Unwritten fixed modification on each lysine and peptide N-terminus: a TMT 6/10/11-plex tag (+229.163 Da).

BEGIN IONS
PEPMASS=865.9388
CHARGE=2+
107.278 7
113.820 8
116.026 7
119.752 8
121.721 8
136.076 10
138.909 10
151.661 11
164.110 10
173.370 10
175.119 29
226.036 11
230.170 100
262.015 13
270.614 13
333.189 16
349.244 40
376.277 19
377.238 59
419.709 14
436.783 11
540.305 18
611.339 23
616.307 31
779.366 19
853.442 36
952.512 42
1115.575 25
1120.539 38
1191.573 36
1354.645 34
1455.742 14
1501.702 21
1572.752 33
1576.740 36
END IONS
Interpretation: FYAGGQVYPGEASR
ID confidence: 0.99
Mods: only the fixed ones
Elemental formula: C76[13C]4H116N19[15N]O23
Bond coverage: 8 of 13
Specificity: one end was not made by the enzyme
Order not shown by the fragments: G4-Q6, P9-E11, A12-S13
Annotation: 175.119 y1; 333.189 y3; 616.307 y6; 779.366 y7; 1120.539 y11; 1191.573 y12; 1354.645 y13; 377.238 b1; 540.305 b2; 611.339 b3; 853.442 b6; 952.512 b7; 1115.575 b8; 349.244 a1; 136.076 Y immonium; 230.170 cleaved tag

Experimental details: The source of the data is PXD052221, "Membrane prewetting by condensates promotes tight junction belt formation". Derived from Canis lupus familiaris. The sample: strain: MDCK-II. The protease here was trypsin. Mass spectrometer used: Orbitrap Fusion Lumos.